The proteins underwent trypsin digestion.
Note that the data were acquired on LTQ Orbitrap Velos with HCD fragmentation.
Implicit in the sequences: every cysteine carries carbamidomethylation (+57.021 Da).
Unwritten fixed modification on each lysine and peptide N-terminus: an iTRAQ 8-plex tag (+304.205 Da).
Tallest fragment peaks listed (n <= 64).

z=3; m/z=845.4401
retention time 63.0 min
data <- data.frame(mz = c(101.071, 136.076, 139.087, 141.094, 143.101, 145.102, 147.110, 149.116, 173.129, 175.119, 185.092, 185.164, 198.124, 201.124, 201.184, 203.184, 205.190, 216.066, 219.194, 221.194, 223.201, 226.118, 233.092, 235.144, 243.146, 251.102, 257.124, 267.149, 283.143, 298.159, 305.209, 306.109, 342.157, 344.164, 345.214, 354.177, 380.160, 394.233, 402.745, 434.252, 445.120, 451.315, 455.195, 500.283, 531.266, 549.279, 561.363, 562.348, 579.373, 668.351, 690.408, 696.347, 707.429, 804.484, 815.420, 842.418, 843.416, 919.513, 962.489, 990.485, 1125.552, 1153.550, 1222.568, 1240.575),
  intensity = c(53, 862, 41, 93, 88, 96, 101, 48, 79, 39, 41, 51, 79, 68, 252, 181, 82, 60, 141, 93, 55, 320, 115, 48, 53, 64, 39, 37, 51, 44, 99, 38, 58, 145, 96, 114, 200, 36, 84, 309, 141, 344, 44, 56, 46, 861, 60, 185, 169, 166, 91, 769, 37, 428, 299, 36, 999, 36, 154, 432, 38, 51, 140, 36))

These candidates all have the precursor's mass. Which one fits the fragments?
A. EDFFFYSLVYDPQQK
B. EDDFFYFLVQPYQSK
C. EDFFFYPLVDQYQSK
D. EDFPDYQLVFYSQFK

The answer is A. Match counts for b and y ions: 13 for A, 4 for B, 7 for C and 4 for D.

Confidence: 0.99
Matched peaks: 451.315 [y_1], 579.373 [y_2], 707.429 [y_3], 804.484 [y_4], 402.745 [y_4++], 919.513 [y_5], 434.252 [b_1], 549.279 [b_2], 696.347 [b_3], 843.416 [b_4], 990.485 [b_5], 1153.550 [b_6], 1240.575 [b_7], 561.363 [y_2-H2O], 562.348 [y_2-NH3], 690.408 [y_3-NH3], 394.233 [y_4-NH3++], 531.266 [b_2-H2O], 1222.568 [b_7-H2O], 668.351 [a_3], 815.420 [a_4], 962.489 [a_5], 1125.552 [a_6], 173.129 [int. SL-CO], 198.124 [int. PQ-CO], 201.124 [int. SL], 226.118 [int. PQ], 233.092 [int. YS-H2O], 251.102 [int. YS], 257.124 [int. QQ], 354.177 [int. PQQ], 101.071 [imm(Q)], 136.076 [imm(Y)], 305.209 [cleaved tag]